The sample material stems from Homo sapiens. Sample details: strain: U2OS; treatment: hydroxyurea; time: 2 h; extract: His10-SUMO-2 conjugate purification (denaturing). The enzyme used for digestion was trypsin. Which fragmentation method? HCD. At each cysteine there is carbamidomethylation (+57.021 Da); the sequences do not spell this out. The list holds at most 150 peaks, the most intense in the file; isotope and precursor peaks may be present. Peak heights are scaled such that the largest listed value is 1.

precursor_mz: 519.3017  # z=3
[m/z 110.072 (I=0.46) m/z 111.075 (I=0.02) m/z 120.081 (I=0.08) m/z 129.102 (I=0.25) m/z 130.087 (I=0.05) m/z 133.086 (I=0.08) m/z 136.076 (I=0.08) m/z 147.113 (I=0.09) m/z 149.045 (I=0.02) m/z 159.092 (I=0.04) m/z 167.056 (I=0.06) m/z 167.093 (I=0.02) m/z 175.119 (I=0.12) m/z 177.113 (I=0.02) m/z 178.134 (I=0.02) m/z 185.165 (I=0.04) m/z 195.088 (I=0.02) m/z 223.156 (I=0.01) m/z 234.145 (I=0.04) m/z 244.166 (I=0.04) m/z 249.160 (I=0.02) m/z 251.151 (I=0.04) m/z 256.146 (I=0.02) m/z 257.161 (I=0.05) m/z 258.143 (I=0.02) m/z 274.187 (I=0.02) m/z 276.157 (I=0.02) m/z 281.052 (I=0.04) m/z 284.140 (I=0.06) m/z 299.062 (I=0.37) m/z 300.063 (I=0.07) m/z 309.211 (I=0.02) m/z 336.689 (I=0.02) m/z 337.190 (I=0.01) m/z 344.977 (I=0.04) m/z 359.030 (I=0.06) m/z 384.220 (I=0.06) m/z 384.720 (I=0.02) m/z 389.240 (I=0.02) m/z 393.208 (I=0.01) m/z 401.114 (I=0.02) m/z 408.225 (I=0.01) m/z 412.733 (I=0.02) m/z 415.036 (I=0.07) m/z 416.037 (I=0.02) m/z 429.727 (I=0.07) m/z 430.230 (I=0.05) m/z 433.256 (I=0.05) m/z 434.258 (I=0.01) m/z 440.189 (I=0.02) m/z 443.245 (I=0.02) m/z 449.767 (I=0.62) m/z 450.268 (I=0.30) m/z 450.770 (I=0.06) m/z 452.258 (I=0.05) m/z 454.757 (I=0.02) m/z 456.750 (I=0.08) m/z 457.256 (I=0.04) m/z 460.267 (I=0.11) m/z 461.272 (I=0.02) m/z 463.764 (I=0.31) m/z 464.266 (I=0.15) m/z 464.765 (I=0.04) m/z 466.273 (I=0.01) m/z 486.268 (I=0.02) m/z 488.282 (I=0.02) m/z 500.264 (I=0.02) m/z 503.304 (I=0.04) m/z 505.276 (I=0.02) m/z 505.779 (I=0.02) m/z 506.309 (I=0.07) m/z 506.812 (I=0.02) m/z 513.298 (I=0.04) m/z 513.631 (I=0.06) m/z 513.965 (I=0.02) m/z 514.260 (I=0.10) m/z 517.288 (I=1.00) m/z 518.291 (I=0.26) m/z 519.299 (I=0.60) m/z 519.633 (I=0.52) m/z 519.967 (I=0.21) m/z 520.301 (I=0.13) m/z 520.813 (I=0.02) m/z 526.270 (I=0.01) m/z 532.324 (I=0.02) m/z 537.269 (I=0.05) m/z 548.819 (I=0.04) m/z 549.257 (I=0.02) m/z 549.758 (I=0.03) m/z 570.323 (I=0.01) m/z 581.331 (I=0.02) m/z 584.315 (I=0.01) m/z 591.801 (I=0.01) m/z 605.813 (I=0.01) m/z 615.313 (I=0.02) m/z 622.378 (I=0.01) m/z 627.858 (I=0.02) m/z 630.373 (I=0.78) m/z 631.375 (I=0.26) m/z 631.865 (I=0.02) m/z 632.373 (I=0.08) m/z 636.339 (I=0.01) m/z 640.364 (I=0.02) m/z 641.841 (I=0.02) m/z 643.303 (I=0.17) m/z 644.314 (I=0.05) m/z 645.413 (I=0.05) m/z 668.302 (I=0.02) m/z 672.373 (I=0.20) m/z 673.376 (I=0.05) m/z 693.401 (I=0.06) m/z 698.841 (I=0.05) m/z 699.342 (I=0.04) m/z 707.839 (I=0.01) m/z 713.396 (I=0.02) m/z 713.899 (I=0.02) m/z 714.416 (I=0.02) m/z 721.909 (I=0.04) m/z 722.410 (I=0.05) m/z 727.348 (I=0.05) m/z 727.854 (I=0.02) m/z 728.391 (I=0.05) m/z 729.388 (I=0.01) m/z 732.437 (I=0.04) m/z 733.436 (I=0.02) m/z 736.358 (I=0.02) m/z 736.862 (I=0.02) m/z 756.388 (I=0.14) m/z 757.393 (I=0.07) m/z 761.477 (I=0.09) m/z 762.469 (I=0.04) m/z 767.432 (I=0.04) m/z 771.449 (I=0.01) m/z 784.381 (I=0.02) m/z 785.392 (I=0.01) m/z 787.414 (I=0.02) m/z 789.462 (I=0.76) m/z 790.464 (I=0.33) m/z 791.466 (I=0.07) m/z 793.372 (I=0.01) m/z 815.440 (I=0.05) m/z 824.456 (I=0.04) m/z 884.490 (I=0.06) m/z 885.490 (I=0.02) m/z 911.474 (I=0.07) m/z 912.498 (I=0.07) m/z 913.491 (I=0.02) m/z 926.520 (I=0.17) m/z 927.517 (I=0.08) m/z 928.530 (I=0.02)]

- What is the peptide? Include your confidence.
  LYRVISGHLGWVR (confident)

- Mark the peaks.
  110.072 -> H immonium, 111.075 -> H immonium isotope, 136.076 -> Y immonium, 159.092 -> W immonium, 167.093 -> internal GH-CO, 175.119 -> y1, 195.088 -> internal GH, 223.156 -> internal HL-CO, 249.160 -> a2, 251.151 -> internal HL, 257.161 -> y2-NH3, 258.143 -> internal ISG, 274.187 -> y2, 384.220 -> y6^2, 384.720 -> y6^2 isotope, 412.733 -> y7^2, 433.256 -> b3, 434.258 -> b3 isotope, 443.245 -> y3-NH3, 454.757 -> b8-H2O^2, 460.267 -> y3, 461.272 -> y3 isotope, 463.764 -> b8^2, 464.266 -> b8^2 isotope, 464.765 -> b8^2 2nd isotope, 500.264 -> y4-NH3, 513.298 -> prec-H2O^3, 513.631 -> prec-NH3^3, 513.965 -> prec-NH3^3 isotope, 517.288 -> y4, 518.291 -> y4 isotope, 519.299 -> prec^3, 519.633 -> prec^3 isotope, 519.967 -> prec^3 2nd isotope, 520.301 -> prec^3 3rd isotope, 532.324 -> b4, 548.819 -> b10^2, 630.373 -> y5, 631.375 -> y5 isotope, 631.865 -> y11-NH3^2, 632.373 -> y5 2nd isotope, 645.413 -> b5, 713.396 -> y12-NH3^2, 713.899 -> y12-NH3^2 isotope, 721.909 -> y12^2, 722.410 -> y12^2 isotope, 732.437 -> b6, 733.436 -> b6 isotope, 767.432 -> y6, 771.449 -> b7-H2O, 789.462 -> b7, 790.464 -> b7 isotope, 791.466 -> b7 2nd isotope, 824.456 -> y7, 926.520 -> b8, 927.517 -> b8 isotope

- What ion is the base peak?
  m/z 517.288 is y4: the last 4 residues (GWVR), charge 1+.

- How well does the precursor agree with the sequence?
  From the calculated m/z, 519.3000, an error of +3.2 ppm follows.